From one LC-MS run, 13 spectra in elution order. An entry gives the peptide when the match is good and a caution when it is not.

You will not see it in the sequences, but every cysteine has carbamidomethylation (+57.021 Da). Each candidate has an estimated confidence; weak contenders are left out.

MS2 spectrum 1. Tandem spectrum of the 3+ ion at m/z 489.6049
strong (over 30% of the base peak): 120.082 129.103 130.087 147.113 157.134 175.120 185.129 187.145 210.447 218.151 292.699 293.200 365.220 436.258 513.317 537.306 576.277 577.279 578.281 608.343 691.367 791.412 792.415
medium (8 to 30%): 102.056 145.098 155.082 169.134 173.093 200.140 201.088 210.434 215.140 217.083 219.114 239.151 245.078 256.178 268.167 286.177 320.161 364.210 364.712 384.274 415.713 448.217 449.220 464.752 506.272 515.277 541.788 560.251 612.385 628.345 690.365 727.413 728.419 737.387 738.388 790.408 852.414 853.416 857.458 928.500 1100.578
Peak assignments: 147.11 -> y1 +K, 218.15 -> y2 +A, 365.22 -> y3 +F, 436.26 -> y4 +A, 537.31 -> y5 +T, 608.34 -> y6 +A, 737.39 -> y7 +E, 852.41 -> y8 +D, 256.18 -> b2 +VR, 384.27 -> b3 +K, 513.32 -> b4 +E, 612.39 -> b5 +V, 727.41 -> b6 +D, 364.21 -> b6^2, 129.10 -> y1-18, 130.09 -> y1-17, 200.14 -> y2-18, 239.15 -> b2-17, 320.16 -> internal TAF, 102.06 -> immonium E, 120.08 -> immonium F, 364.71 -> b6^2 M+1, 728.42 -> b6 M+1, 738.39 -> y7 M+1, 853.42 -> y8 M+1
Suggested sequence: VRKEVDEATAFAK as its M+3 isotope
Match probability: 99%
Elemental formula: C64H106N18O21; Bonds covered: 11 of 12; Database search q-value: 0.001; Precursor neutral mass: 1465.793 Da (M+3 peak)

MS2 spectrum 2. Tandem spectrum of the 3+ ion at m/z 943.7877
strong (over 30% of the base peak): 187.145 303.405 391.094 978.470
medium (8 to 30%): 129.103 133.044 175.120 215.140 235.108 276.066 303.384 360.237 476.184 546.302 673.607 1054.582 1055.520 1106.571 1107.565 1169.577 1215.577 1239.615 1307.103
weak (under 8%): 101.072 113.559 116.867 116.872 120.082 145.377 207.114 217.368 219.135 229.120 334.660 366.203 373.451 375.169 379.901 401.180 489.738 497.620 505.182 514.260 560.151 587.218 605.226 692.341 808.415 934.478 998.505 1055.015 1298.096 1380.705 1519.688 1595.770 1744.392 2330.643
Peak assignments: 175.12 -> y1 +R, 360.24 -> y3 +GK, 546.30 -> y5 +AD, 978.47 -> y9, 489.74 -> y9^2, 1106.57 -> y10 +K, 1595.77 -> y15, 1055.52 -> y20^2, 1169.58 -> y22^2 +DI, 1307.10 -> y24^2 +CD, 215.14 -> b2 +TI, 375.17 -> b3 +C, 605.23 -> b5 +DD, 1298.10 -> y24-18^2, 587.22 -> b5-18, 187.15 -> a2, 229.12 -> internal DI, 276.07 -> internal CD, 391.09 -> internal CDD, 133.04 -> immonium C(cam), 1107.57 -> y10 M+1
Suggested sequence: TICDDINTN[+0.9840]ALDTSSVKPGYDADGKR as its M+2 isotope
Match probability: 50%
Competing matches: TICDDINTNALDTSSVKPGYDADGKR as its M+3 isotope (prob. 25%); TICDDIN[+0.9840]TNALDTSSVKPGYDADGKR as its M+2 isotope (prob. 10%)
Precursor neutral mass: 2828.341 Da (M+2 peak)

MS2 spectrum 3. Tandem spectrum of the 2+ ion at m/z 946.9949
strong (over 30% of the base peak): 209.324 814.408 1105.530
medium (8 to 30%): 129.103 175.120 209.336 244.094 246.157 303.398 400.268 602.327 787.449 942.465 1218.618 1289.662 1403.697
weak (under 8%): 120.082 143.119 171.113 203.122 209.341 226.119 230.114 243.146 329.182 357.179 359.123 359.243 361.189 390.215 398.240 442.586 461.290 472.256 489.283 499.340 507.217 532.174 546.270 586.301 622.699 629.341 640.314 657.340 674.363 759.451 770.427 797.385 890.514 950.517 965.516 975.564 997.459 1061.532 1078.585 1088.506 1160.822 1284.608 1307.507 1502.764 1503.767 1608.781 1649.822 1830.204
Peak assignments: 175.12 -> y1 +R, 246.16 -> y2 +A, 602.33 -> y5 +NLE, 814.41 -> y7 +PD, 942.47 -> y8 +Q, 1105.53 -> y9 +Y, 1218.62 -> y10 +I, 1289.66 -> y11 +A, 1403.70 -> y12 +N, 1502.76 -> y13 +V, 1649.82 -> y14 +F, 243.15 -> b2 +KN, 390.22 -> b3 +F, 489.28 -> b4 +V, 674.36 -> b6 +NA, 787.45 -> b7 +I, 950.52 -> b8 +Y, 797.39 -> y7-17, 1088.51 -> y9-17, 226.12 -> b2-17, 472.26 -> b4-17, 586.30 -> b5-17, 657.34 -> b6-17, 770.43 -> b7-17, 461.29 -> a4, 759.45 -> a7, 357.18 -> internal NLE, 361.19 -> internal NFV, 398.24 -> internal VNAI, 120.08 -> immonium F, 1503.77 -> y13 M+1
Suggested sequence: KNFVNAIYQPDNLEAR as its M+1 isotope
Match probability: 99%
Elemental formula: C84H130N24O26; Bonds covered: 11 of 15; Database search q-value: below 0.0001; Precursor neutral mass: 1891.975 Da (M+1 peak)

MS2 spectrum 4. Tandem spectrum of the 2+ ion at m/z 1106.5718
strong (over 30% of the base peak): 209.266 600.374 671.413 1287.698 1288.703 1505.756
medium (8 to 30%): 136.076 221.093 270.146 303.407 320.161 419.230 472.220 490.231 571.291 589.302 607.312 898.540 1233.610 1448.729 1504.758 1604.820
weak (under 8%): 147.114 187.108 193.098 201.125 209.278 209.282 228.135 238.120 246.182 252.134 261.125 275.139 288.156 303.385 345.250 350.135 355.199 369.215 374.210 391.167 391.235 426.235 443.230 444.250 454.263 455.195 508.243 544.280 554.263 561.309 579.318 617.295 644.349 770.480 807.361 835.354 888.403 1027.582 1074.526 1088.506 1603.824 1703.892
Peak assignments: 147.11 -> y1 +K, 246.18 -> y2 +V, 345.25 -> y3 +V, 600.37 -> y6 +PSA, 671.41 -> y7 +A, 770.48 -> y8 +V, 898.54 -> y10 +GA, 1027.58 -> y11 +E, 1287.70 -> y13 +PY, 644.35 -> y13^2, 1504.76 -> y15 +GC, 1603.82 -> y16 +V, 221.09 -> b2 +GY, 320.16 -> b3 +V, 508.24 -> b5 +ST, 607.31 -> b6 +V, 490.23 -> b5-18, 589.30 -> b6-18, 193.10 -> a2, 579.32 -> a6, 228.14 -> internal GAV, 270.15 -> internal VST-18, 288.16 -> internal VST, 350.14 -> internal YEG, 355.20 -> internal VAPS, 617.30 -> internal PYEGAV, 136.08 -> immonium Y, 1288.70 -> y13 M+1, 1505.76 -> y15 M+1, 1604.82 -> y16 M+1
Suggested sequence: GYVSTVVGCPYEGAVAPSAVVK as its M+2 isotope
Match probability: 99%
Elemental formula: C99H156N24O31S; Bonds covered: 14 of 21; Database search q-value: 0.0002; Precursor neutral mass: 2211.129 Da (M+2 peak)

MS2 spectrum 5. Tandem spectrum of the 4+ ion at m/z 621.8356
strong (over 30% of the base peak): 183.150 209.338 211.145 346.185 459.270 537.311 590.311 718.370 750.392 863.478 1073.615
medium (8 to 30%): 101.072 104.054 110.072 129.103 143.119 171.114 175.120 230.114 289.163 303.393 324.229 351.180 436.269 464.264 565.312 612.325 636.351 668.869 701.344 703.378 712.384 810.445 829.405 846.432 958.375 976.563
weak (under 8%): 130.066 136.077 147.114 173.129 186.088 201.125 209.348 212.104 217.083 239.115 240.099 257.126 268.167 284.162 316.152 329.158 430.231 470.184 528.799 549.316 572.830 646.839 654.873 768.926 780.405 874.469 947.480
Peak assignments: 175.12 -> y1 +R, 289.16 -> y2 +N, 346.19 -> y3 +G, 459.27 -> y4 +I, 590.31 -> y5 +M, 718.37 -> y6 +Q, 846.43 -> y7 +Q, 947.48 -> y8 +T, 351.18 -> b4, 464.26 -> b5 +I, 565.31 -> b6 +T, 780.41 -> b8 +TN, 612.33 -> b12^2, 668.87 -> b13^2 +L, 712.38 -> b14^2 +S, 768.93 -> b15^2 +L, 329.16 -> y3-17, 701.34 -> y6-17, 829.41 -> y7-17, 703.38 -> b14-18^2, 810.45 -> b16-18^2, 874.47 -> b17-18^2, 436.27 -> a5, 143.12 -> internal IG-28, 171.11 -> internal IG, 173.13 -> internal LS-28, 201.13 -> internal LS, 212.10 -> internal TQ-18, 217.08 -> internal SE, 230.11 -> internal TQ, 257.13 -> internal QQ, 316.15 -> internal SEV, 430.23 -> internal ITTN, 101.07 -> immonium Q, 104.05 -> immonium M, 110.07 -> immonium H
Suggested sequence: GGVHITTNKSEVLSLTQQMIGNR as its M+1 isotope
Match probability: 99%
Elemental formula: C104H179N33O35S; Bonds covered: 15 of 22; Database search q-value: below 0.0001; Precursor neutral mass: 2483.313 Da (M+1 peak)

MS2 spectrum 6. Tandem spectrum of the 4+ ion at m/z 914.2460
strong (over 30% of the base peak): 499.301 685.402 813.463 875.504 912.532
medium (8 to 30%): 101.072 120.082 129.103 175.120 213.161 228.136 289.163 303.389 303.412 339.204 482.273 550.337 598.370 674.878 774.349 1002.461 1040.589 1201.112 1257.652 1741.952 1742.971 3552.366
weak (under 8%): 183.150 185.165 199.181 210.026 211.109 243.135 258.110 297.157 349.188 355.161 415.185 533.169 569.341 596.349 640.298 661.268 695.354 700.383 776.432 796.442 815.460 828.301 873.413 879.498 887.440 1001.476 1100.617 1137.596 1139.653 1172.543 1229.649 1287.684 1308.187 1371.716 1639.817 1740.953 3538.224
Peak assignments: 175.12 -> y1 +R, 289.16 -> y2 +N, 499.30 -> y4 +PI, 598.37 -> y5 +V, 685.40 -> y6 +S, 813.46 -> y7 +Q, 912.53 -> y8 +V, 1040.59 -> y9 +Q, 1139.65 -> y10 +V, 213.16 -> b2 +VL, 550.34 -> b5 +VTH, 776.43 -> b7 +PE, 875.50 -> b8 +V, 1100.62 -> b10 +PQ, 1229.65 -> b11 +E, 700.38 -> b13^2 +GI, 1740.95 -> b16 +DLL, 1201.11 -> b21^2, 1257.65 -> b22^2 +I, 482.27 -> y4-17, 796.44 -> y7-17, 185.17 -> a2, 228.14 -> internal VQ, 243.14 -> internal EI, 258.11 -> internal QE, 355.16 -> internal PQE, 415.19 -> internal EGID, 533.17 -> internal ENCE, 640.30 -> internal PQEGID, 101.07 -> immonium Q, 1741.95 -> b16 M+1
Suggested sequence: VLVTHPEVPQEGIDLLKENCEIVQVQSVPINR as its M+1 isotope
Match probability: 99%
Elemental formula: C160H266N44O51S; Bonds covered: 18 of 31; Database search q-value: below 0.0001; Precursor neutral mass: 3652.955 Da (M+1 peak)

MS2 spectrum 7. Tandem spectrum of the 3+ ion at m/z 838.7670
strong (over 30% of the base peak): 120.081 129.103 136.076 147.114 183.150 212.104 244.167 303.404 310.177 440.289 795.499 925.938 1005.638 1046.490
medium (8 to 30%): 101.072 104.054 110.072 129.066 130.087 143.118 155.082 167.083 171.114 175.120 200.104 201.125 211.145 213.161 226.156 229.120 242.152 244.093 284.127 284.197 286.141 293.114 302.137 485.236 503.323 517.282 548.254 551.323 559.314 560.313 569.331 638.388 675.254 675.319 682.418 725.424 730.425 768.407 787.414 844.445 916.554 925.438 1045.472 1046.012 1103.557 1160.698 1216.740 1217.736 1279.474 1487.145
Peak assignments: 147.11 -> y1 +K, 244.17 -> y2 +P, 440.29 -> y4 +PV, 569.33 -> y5 +E, 682.42 -> y6 +L, 795.50 -> y7 +L, 1005.64 -> y9 +PI, 503.32 -> y9^2, 1216.74 -> y11 +PN, 242.15 -> b2 +IQ, 485.24 -> b5 +GDA, 129.10 -> y1-18, 130.09 -> y1-17, 226.16 -> y2-18, 551.32 -> y5-18, 244.09 -> internal GDA, 101.07 -> immonium Q, 104.05 -> immonium M, 136.08 -> immonium Y, 1217.74 -> y11 M+1
Suggested sequence: IQGDAICMGGYEPNPILLEPVPK as its M+3 isotope
Match probability: 90%
Elemental formula: C112H179N27O34S2; Bonds covered: 10 of 22; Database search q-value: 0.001; Precursor neutral mass: 2513.279 Da (M+3 peak)

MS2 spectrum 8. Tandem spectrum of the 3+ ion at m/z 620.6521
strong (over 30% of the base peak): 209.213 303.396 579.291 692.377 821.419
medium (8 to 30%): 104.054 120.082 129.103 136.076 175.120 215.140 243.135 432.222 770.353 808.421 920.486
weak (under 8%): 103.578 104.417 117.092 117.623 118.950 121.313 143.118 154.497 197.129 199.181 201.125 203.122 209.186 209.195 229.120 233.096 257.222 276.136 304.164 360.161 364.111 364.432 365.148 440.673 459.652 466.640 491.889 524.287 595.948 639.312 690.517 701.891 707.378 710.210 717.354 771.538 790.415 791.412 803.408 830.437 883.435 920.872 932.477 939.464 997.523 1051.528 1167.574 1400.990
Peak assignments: 175.12 -> y1 +R, 304.16 -> y2 +E, 432.22 -> y3 +Q, 579.29 -> y4 +F, 692.38 -> y5 +I, 821.42 -> y6 +E, 920.49 -> y7 +V, 1051.53 -> y8 +M, 707.38 -> b6, 808.42 -> b7 +T, 939.46 -> b8 +M, 1167.57 -> b10 +VE, 803.41 -> y6-18, 790.42 -> b7-18, 197.13 -> internal LT-18, 201.13 -> internal VE-28, 215.14 -> internal LT, 229.12 -> internal VE, 233.10 -> internal TM, 243.14 -> internal EI, 276.14 -> internal FQ, 360.16 -> internal MVE, 365.15 -> internal NSY, 104.05 -> immonium M, 120.08 -> immonium F, 136.08 -> immonium Y, 791.41 -> b7-18 M+1
Suggested sequence: TKNSYLTMVEIFQER as its M+1 isotope
Match probability: 98%
Elemental formula: C82H131N21O26S; Bonds covered: 9 of 14; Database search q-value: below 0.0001; Precursor neutral mass: 1858.934 Da (M+1 peak)

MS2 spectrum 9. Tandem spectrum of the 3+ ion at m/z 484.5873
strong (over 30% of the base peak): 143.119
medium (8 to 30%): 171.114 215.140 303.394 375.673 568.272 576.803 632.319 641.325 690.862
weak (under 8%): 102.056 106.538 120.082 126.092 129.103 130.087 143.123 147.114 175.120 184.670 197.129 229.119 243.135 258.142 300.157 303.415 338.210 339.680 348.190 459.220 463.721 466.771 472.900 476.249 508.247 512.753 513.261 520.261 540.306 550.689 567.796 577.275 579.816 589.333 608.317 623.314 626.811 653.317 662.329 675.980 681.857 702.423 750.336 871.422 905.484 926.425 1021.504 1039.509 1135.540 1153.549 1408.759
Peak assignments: 147.11 -> y1 +K, 348.19 -> y3 +NS, 476.25 -> y4 +Q, 589.33 -> y5 +I, 702.42 -> y6 +I, 926.43 -> y8 +AD[+37.9469], 463.72 -> y8^2, 1039.51 -> y9 +L, 520.26 -> y9^2, 576.80 -> y10^2 +I, 641.33 -> y11^2 +E, 690.86 -> y12^2 +V, 171.11 -> b2 +AV, 300.16 -> b3 +E, 750.34 -> b7, 129.10 -> y1-18, 130.09 -> y1-17, 459.22 -> y4-17, 1021.50 -> y9-18, 567.80 -> y10-18^2, 632.32 -> y11-18^2, 681.86 -> y12-18^2, 143.12 -> a2, 215.14 -> internal EI-28, 229.12 -> internal VE, 243.14 -> internal EI, 102.06 -> immonium E
Suggested sequence: AVEILADIIQNSK with a calcium ion in place of two protons (+37.947 Da) (unlocalised)
Match probability: 90%
Precursor neutral mass: 1450.740 Da

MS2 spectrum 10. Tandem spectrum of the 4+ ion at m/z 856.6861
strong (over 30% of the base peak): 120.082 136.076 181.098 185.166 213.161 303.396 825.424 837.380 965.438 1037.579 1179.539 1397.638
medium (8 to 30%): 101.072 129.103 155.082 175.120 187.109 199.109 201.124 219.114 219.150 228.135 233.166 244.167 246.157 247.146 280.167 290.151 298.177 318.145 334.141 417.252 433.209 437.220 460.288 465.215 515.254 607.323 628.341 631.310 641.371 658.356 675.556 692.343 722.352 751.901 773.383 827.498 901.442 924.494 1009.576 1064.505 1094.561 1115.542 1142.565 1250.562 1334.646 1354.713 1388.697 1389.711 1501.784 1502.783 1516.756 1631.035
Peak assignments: 175.12 -> y1 +R, 246.16 -> y2 +A, 460.29 -> y4 +TI, 607.32 -> y5 +M[+15.9949], 722.35 -> y6 +D, 837.38 -> y7 +D, 965.44 -> y8 +Q, 1064.51 -> y9 +V, 1179.54 -> y10 +D, 1250.56 -> y11 +A, 1397.64 -> y12 +F, 213.16 -> b2 +LV, 641.37 -> b7, 924.49 -> b10 +PEG, 1037.58 -> b11 +L, 1354.71 -> b14 +PGY, 1501.78 -> b15 +F, 658.36 -> y6-64, 773.38 -> y7-64, 901.44 -> y8-64, 1115.54 -> y10-64, 1334.65 -> y24-17^2, 185.17 -> a2, 1009.58 -> a11, 155.08 -> internal PG, 181.10 -> internal PT-18, 199.11 -> internal PT, 201.12 -> internal TV, 219.11 -> internal FA, 219.15 -> internal FV-28, 228.14 -> internal VQ, 247.15 -> internal FV, 280.17 -> internal PTV-18, 298.18 -> internal PTV, 318.15 -> internal PGY, 334.14 -> internal FAD, 433.21 -> internal VFAD, 465.22 -> internal PGYF, 631.31 -> internal PTVFAD, 692.34 -> internal PGYFVQ, 101.07 -> immonium Q, 120.08 -> immonium F, 136.08 -> immonium Y, 1502.78 -> b15 M+1
Suggested sequence: LVAGGSRPEGLPGYFVQPTVFADVQDDM[+15.9949]TIAR as its M+1 isotope
Match probability: 98%
Elemental formula: C152H236N40O48S; Bonds covered: 17 of 31; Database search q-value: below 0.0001; Precursor neutral mass: 3422.715 Da (M+1 peak)

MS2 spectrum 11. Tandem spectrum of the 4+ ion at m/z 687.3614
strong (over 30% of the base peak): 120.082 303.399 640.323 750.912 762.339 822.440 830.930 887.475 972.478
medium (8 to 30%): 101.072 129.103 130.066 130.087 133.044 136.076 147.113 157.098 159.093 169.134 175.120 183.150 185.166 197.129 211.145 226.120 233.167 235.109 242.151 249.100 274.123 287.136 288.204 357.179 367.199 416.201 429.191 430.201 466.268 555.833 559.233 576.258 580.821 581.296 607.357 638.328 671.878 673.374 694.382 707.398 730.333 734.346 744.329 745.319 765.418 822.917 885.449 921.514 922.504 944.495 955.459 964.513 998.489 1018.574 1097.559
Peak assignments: 147.11 -> y1 +K, 367.20 -> y3 +GY, 466.27 -> y4 +V, 581.30 -> y5 +D, 694.38 -> y6 +L, 765.42 -> y7 +A, 822.44 -> y8 +G, 921.51 -> y9 +V, 640.32 -> b5, 998.49 -> b8 +PFN, 1097.56 -> b9 +V, 129.10 -> y1-18, 130.09 -> y1-17, 242.15 -> internal GAL, 357.18 -> internal GALD, 101.07 -> immonium Q, 120.08 -> immonium F, 136.08 -> immonium Y, 159.09 -> immonium W
Suggested sequence: KPNWNPFNVLQTN[+0.9840]AAQVGALDVGYK as its M+1 isotope
Match probability: 45%
Competing matches: KPNWNPFNVLQTNAAQVGALDVGYK as its M+2 isotope (prob. 25%); KPNWNPFNVLQ[+0.9840]TNAAQVGALDVGYK as its M+1 isotope (prob. 10%); KPNWNPFNVLQTNAAQ[+0.9840]VGALDVGYK as its M+1 isotope (prob. 10%)
Precursor neutral mass: 2745.416 Da (M+1 peak)
Probable second peptide in the scan: QHYFWPLICSAESNQVLEIVRR, 4+, precursor 687.10. Ions: 175.12 -> y1, 429.19 -> b3, 576.26 -> b4, 762.34 -> b5, 972.48 -> b7

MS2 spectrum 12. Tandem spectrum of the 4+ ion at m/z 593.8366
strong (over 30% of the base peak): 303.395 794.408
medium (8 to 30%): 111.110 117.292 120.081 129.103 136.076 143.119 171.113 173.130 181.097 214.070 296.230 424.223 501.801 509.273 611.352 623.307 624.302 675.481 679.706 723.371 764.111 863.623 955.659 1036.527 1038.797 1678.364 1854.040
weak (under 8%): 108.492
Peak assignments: 509.27 -> y4, 624.30 -> y5 +D, 723.37 -> y6 +V, 794.41 -> y7 +A, 1036.53 -> y9 +EL, 171.11 -> b2 +IG, 611.35 -> b7, 129.10 -> y1-18, 143.12 -> a2, 136.08 -> immonium Y
Suggested sequence: IGIAGQALGIGQAALELAVDYAQK as its M+2 isotope
Match probability: 90%
Elemental formula: C106H176N28O33; Bonds covered: 7 of 23; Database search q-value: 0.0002; Precursor neutral mass: 2371.317 Da (M+2 peak)

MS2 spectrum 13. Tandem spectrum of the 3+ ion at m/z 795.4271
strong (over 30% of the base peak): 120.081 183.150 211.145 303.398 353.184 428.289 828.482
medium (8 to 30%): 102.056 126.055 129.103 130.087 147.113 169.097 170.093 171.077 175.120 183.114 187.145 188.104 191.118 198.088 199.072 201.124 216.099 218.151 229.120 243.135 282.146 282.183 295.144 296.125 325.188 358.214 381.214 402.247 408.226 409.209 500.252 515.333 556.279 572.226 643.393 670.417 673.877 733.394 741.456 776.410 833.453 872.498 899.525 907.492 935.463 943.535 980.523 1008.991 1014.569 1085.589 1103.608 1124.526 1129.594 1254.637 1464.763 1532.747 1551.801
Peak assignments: 147.11 -> y1 +K, 218.15 -> y2 +A, 428.29 -> y4 +PL, 670.42 -> y6 +LE, 741.46 -> y7 +A, 828.48 -> y8 +S, 899.53 -> y9 +A, 1103.61 -> y11 +GF, 1254.64 -> y12 +E[+21.9819], 1464.76 -> y14 +PI, 1551.80 -> y15 +S, 776.41 -> y15^2, 216.10 -> b2 +QS, 833.45 -> b7, 129.10 -> y1-18, 130.09 -> y1-17, 201.12 -> y2-17, 1085.59 -> y11-18, 198.09 -> b2-18, 199.07 -> b2-17, 295.14 -> b3-18, 296.13 -> b3-17, 408.23 -> b4-18, 409.21 -> b4-17, 556.28 -> b5-17, 188.10 -> a2, 183.15 -> internal PI-28, 211.15 -> internal PI, 243.14 -> internal LE, 282.18 -> internal PLA, 358.21 -> internal PIF, 102.06 -> immonium E, 120.08 -> immonium F
Suggested sequence: QSPIFFISPIEGFASALEPLAK, carrying a sodium ion in place of a proton (+21.982 Da) at an undetermined site
Match probability: 90%
Precursor neutral mass: 2383.259 Da

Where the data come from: Sample species: Drosophila melanogaster. enzyme=trypsin. For these spectra the fragmentation method was HCD.